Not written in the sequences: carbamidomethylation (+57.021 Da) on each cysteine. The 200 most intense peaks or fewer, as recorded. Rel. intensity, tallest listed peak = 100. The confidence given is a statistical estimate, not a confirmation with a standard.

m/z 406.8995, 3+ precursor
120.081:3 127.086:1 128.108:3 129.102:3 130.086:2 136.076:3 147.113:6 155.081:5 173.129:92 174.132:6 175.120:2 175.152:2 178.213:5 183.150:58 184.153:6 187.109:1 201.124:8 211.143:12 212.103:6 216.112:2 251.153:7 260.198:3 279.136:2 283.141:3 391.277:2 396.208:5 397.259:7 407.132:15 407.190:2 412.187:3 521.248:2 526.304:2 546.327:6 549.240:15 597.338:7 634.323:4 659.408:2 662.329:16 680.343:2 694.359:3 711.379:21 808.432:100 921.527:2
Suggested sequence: SLPLPNAEHLK
Assignment confidence: secure
Modified residues: none; Formula: C55H91N15O16; Precursor error: -0.1 ppm; Explained intensity: 86%; Backbone bonds with an ion: 9 of 10; Measured neutral mass: 1217.677 Da; Order not fixed by the main ion series: S1-L2
Fragment ions: 129.102 -> y1-H2O | 130.086 -> y1-NH3 | 147.113 -> y1 | 173.129 -> a2 | 174.132 -> a2 isotope | 183.150 -> internal LP-CO | 184.153 -> internal LP-CO isotope | 201.124 -> b2 | 211.143 -> internal LP | 212.103 -> internal PN | 251.153 -> internal HL | 260.198 -> y2 | 283.141 -> internal PNA | 396.208 -> y7-NH3 2+ | 397.259 -> y3 | 412.187 -> internal PNAE | 526.304 -> y4 | 549.240 -> internal PNAEH | 597.338 -> y5 | 662.329 -> internal PNAEHL | 694.359 -> y6-NH3 | 711.379 -> y6 | 808.432 -> y7 | 921.527 -> y8

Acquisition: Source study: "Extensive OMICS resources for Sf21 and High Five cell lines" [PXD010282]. The study's record names Spodoptera frugiperda and Trichoplusia ni. Experimental condition: strain: High Five; material: cells; extract: tryptic peptides, high pH reversed-phase prefractionated; method: MaxQuant Andromeda peak list, HCD FTMS. Protein digestion was performed with trypsin. Multiply charged fragments may be listed at their singly charged m/z, since the data were charge-deconvoluted.